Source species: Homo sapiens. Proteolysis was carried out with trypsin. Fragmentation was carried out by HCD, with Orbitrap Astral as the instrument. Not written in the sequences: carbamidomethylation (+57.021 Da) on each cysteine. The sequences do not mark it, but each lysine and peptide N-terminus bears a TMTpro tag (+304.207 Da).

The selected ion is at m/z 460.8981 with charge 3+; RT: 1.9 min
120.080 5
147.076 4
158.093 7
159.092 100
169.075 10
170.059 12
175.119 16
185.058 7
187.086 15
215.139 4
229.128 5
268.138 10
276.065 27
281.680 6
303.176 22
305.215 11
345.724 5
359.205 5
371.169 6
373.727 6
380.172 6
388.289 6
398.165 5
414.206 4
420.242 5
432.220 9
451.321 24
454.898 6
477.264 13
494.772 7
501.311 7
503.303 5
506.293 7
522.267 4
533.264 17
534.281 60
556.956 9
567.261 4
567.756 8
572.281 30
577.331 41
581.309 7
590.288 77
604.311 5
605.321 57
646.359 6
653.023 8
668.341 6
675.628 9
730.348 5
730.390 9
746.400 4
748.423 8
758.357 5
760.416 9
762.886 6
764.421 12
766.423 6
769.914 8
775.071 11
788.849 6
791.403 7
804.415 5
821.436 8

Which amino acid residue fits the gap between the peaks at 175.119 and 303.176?
The peaks are 128.057 apart, matching glutamine (Q) with residue mass 128.059.

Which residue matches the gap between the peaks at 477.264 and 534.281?
The peaks are 57.017 apart, matching glycine (G) with residue mass 57.021.

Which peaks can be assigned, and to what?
[(175.119, "y1 +R"), (303.176, "y2 +Q"), (432.220, "y3 +E"), (533.264, "y4 +T"), (590.288, "y5 +G"), (420.242, "b1 +D"), (477.264, "b2 +G"), (534.281, "b3 +G"), (605.321, "b4 +A"), (791.403, "b5 +W"), (158.093, "y1-17"), (414.206, "y3-18"), (572.281, "y5-18"), (758.357, "y6-18"), (380.172, "y6-17(2+)"), (506.293, "a3"), (454.898, "precursor-18(3+)"), (159.092, "W immonium"), (305.215, "cleaved tag")]

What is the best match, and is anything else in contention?
1) DGGAWGTEQR, 0.99

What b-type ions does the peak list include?
b1, b2, b3, b4 and b5.

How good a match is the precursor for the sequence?
The computed m/z is 460.8991; the error is therefore -2.1 ppm.

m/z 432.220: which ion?
The signal at m/z 432.220 is annotated y3: the last 3 residues (EQR), charge 1+.